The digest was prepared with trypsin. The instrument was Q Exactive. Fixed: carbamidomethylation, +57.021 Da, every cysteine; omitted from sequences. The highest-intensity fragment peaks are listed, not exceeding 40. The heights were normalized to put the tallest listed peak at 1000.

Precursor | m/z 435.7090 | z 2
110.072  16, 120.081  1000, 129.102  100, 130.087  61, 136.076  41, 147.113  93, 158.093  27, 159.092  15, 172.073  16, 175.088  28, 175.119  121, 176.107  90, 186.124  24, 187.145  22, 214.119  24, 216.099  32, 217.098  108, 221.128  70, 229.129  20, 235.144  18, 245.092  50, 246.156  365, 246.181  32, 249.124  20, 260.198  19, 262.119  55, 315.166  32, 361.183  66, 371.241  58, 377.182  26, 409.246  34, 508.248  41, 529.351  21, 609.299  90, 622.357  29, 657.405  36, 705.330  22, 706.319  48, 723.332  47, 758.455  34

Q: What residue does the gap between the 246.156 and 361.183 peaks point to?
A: Here the gap is 115.027, a match for aspartate (D) with its residue mass of 115.027.

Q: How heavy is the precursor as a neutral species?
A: (m/z − 1.00728) × 2 = 869.403 Da.

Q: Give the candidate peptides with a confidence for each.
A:
- FNTFDAR 99%

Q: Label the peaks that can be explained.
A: 120.081 is immonium F; 246.156 is y2+; 175.119 is y1+; 609.299 is y5+; 221.128 is TF-CO internal; 361.183 is y3+; 262.119 is b2+; 245.092 is b2-NH3+; 706.319 is y6-NH3+; 508.248 is y4+; 216.099 is NT internal; 158.093 is y1-NH3+; 705.330 is y6-H2O+; 229.129 is y2-NH3+; 249.124 is TF internal

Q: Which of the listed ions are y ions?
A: y1, y2, y3, y4 and y5.

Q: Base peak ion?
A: Ion: immonium F. m/z: 120.081. Corresponds to the immonium ion of phenylalanine.

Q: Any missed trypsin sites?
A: There are none.

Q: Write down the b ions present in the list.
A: b2.